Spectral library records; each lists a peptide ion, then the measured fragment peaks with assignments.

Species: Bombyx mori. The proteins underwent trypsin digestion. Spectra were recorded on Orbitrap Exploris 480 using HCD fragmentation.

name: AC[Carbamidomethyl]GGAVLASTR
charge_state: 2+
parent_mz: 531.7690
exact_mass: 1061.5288
                Mass    RelativeIntensity                label
--------------------------------------------------------------
             831.471                 1000                   y9
             547.322                  311                   y5
             159.113                  265
             646.391                  250                   y6
             774.450                  180                   y8
             232.076                  163                   b2
             434.237                  160                   y4
             187.108                  156
             215.049                  155
             763.387                  153
             204.081                  145                   a2
             115.087                  138
             175.119                  115                   y1
             692.349                  106
             876.472                  103
             129.103                  101
             717.428                  100                   y7
             198.088                   93
             346.119                   91                   b4
             341.193                   90
             275.081                   82 C[Carbamidomethyl]GG internal
             204.135                   76
             678.312                   75
             147.113                   71
             438.740                   66
             133.043                   66      immonium C(cam)
             555.291                   64
             363.200                   64                   y3
             346.678                   61
             382.197                   55
             171.113                   54          AV internal
             456.222                   54
             143.118                   53       AV-CO internal
             300.193                   51
             130.087                   43
             136.076                   38
             288.203                   37
             218.060                   33 C[Carbamidomethyl]G internal
             141.066                   33
             745.377                   32
             466.230                   31
             285.156                   30        GGAV internal
             514.253                   29
             352.162                   29
             318.122                   28                   a4
             272.169                   27
             389.162                   27                   a5
             417.157                   25                   b5
             158.093                   25               y1-NH3
             199.109                   25
             209.105                   25
             813.458                   24               y9-H2O
             329.092                   23
             276.167                   23                   y2
             423.201                   23
             674.341                   22
             722.395                   21
             185.129                   21          LA internal
             475.179                   21
             718.440                   21
             319.160                   21
             126.055                   21
             186.088                   21         GGA internal
             227.103                   20
END
Match confidence: 90%

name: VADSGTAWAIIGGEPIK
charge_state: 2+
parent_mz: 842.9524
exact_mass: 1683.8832
                Mass    RelativeIntensity                label
--------------------------------------------------------------
             897.545                 1000                   y9
            1083.625                  968                  y10
             600.338                  912                   y6
             357.250                  902                   y3
             713.422                  814                   y7
            1096.530                  659
             826.508                  574                   y8
            1154.656                  542                  y11
            1233.652                  531
             171.113                  432                   b2
             983.445                  428
             286.141                  314                   b3
             387.170                  311
             990.515                  299
             159.092                  294           immonium W
             882.396                  284
             183.150                  279       PI-CO internal
             500.256                  272
             696.379                  252
             617.331                  238
             790.398                  235
            1312.727                  232                  y13
             414.161                  225
             339.168                  221
             543.318                  209                   y5
             211.145                  203          PI internal
             249.160                  200
            1255.709                  198                  y12
             584.269                  195               b7-H2O
             485.199                  193
             175.120                  186
             244.165                  181
             311.172                  174
             503.213                  171
             200.140                  166
             461.239                  159
             316.133                  155
             186.088                  152
            1514.788                  151                  y15
            1399.764                  150                  y14
             689.318                  149
             710.349                  142
             277.155                  142
             187.071                  142          AD internal
             460.221                  140
             228.099                  139
             203.066                  136          DS internal
             602.277                  129                   b7
             432.257                  124
             299.136                  124
             315.128                  124
             343.122                  122
             513.230                  120               b6-H2O
             903.479                  120
             574.330                  120
            1209.618                  119
             973.518                  118
             173.129                  118
             407.106                  115
             432.173                  114
            1410.700                  114
             357.183                  112
            1296.649                  111
             428.229                  107
END
Match confidence: 99%

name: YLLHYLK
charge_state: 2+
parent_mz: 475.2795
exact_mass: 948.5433
                Mass    RelativeIntensity                label
--------------------------------------------------------------
             136.076                 1000           immonium Y
             110.072                  369           immonium H
             249.160                  350                   a2
             129.102                  323               y1-H2O
             147.113                  274                   y1
             120.081                  223
             414.214                  194         LHY internal
             673.407                  181                   y5
             130.087                  164               y1-NH3
             175.119                  158
             423.261                  140                   y3
             251.151                  136          LH internal
             560.322                  135                   y4
             262.140                  130
             595.307                  117
             131.081                  114
             580.318                  110
             592.331                   97
             527.301                   89                   b4
             296.106                   86
             242.114                   83
             786.489                   78                   y6
             301.129                   77          HY internal
             277.156                   70                   b2
             237.135                   65
             709.354                   61
             214.120                   60
             133.044                   59
             692.415                   59
             468.215                   58
             467.229                   57
             102.055                   56
             708.386                   54
             579.328                   54
             232.141                   51
             364.240                   50
             503.288                   49
             329.147                   48
             290.166                   48
             352.674                   48
             591.327                   47
             396.204                   46
             567.274                   46
             273.136                   46       HY-CO internal
             640.361                   46
             141.103                   46
             404.216                   45
             226.120                   43
             244.130                   43
             690.367                   42                   b5
             126.056                   42
             707.381                   42
             104.053                   42
             209.140                   41
             482.273                   41
             204.135                   41
             244.093                   40
             159.077                   40
             924.499                   39
             499.304                   39                   a4
             169.098                   37
             116.071                   37
             130.065                   36
             320.674                   35
END
Match confidence: 99%